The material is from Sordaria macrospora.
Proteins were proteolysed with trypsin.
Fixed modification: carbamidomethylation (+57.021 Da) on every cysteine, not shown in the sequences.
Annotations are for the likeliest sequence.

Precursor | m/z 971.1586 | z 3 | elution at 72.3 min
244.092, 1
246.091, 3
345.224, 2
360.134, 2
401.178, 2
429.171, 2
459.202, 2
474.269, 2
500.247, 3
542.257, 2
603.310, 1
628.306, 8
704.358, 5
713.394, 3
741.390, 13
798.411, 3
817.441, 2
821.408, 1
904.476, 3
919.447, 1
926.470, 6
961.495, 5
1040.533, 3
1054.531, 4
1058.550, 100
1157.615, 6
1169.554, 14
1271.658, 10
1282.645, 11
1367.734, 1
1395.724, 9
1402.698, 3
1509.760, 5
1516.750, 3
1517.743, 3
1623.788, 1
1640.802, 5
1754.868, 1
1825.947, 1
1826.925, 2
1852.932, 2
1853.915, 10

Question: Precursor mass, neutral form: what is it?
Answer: The value is 2910.454 Da, the product of (m/z − 1.00728) and 3.

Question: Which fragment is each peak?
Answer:
244.092	int(QD)
246.091	int(NM)
345.224	y_3+
360.134	int(NMN)
401.178	b_3+
429.171	int(GQQD)
459.202	int(NMNV)
474.269	y_4+
500.247	b_4+
603.310	y_5+
628.306	b_5+
704.358	y_6+
713.394	a_6+
741.390	b_6+
798.411	b_7+
817.441	y_7+
904.476	y_8+
926.470	b_8+
961.495	y_9+
1040.533	y_10-H2O+
1054.531	b_9+
1058.550	y_10+
1157.615	y_11+
1169.554	b_10+
1271.658	y_12+
1282.645	b_11+
1367.734	a_12+
1395.724	b_12+
1402.698	y_13+
1509.760	b_13+
1516.750	y_14+
1517.743	y_14+ isotope
1623.788	b_14-NH3+
1640.802	b_14+
1754.868	b_15+
1853.915	b_16+

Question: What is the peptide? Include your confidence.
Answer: REDVQIGQQDLLNMNVPGSITEEGIR (firm, 99%)

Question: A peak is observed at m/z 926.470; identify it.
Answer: m/z 926.470 = b_8+; the first 8 residues (REDVQIGQ), charge 1+.

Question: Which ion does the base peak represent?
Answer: The signal at m/z 1058.550 is annotated y_10+: the last 10 residues (PGSITEEGIR), charge 1+.

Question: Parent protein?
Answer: Malate synthase (SMACR_05223, A0A8S8ZTF3), residues 396 to 421.

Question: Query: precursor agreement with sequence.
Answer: A theoretical m/z of 971.1575 puts the error at +1.2 ppm.